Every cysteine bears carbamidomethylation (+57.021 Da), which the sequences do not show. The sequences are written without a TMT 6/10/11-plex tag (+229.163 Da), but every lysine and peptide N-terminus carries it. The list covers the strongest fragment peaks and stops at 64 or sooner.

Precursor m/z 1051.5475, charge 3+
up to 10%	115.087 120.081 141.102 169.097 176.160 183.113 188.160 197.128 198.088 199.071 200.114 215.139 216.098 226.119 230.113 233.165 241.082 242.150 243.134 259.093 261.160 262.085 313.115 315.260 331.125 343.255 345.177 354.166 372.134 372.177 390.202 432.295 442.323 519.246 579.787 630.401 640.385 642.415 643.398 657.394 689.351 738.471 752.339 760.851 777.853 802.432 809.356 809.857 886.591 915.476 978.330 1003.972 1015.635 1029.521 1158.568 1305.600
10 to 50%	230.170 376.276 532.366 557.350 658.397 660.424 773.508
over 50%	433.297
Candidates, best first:
#1 IVDTPCNEM(ox)NTDIFLEEIIQVGK (high, 99%)
Modifications: oxidation on M9 | Molecular formula: C132[13C]8H228N30[15N]2O45S2 | Calculated mass: 3151.6187 Da | Precursor error: +0.6 ppm | Matched intensity: 86% | Backbone bonds with an ion: 15 of 22 | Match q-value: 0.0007 | From protein: Probable aminopeptidase NPEPL1 (Npepl1, Q6NSR8) | Residues: 184-206 | Measured neutral mass: 3151.621 Da | Residues the ladder does not order: P5-C6, N10-E16
Matched peaks: y2 = 433.297 | y3 = 532.366 | y1 = 376.276 | intact tag = 230.170 | b4 = 658.397 | b3 = 557.350 | y4 = 660.424 | y5 = 773.508 | imm F = 120.081 | y4-NH3 = 643.398 | int IF-CO = 233.165 | b2 = 442.323 | b1 = 343.255 | int IF = 261.160 | y4-H2O = 642.415 | int LE = 243.134 | int EE = 259.093 | b6 = 915.476 | b8 = 1158.568 | int LE-CO = 215.139 | int IQ = 242.150 | b7 = 1029.521 | int LEE = 372.177 | y6 = 886.591 | int EE-H2O = 241.082 | a1 = 315.260 | int NT = 216.098 | int M(ox)N = 262.085 | b9 = 1305.600 | b4-H2O = 640.385 | y7 = 1015.635 | int FLEE = 519.246 | a4 = 630.401 | int NTD-H2O = 313.115 | int LEE-H2O = 354.166 | int FLE = 390.202 | int NTD = 331.125 | int PCN = 372.134 | int NT-H2O = 198.088

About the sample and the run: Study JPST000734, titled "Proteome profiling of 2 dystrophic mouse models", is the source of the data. Sampled organism(s): Mus musculus. Recorded for this sample: strain: C57BL/6 background; material: tibialis anterior muscle; health: mixed: healthy and Duchenne muscular dystrophy models; time: 80 weeks of age; multiplexed genotypes: wild type, mdx, mdx52 (3 mice each); fraction: IEF fraction 08. Protease used: trypsin. The measurements used Q Exactive as the mass spectrometer and HCD for fragmentation.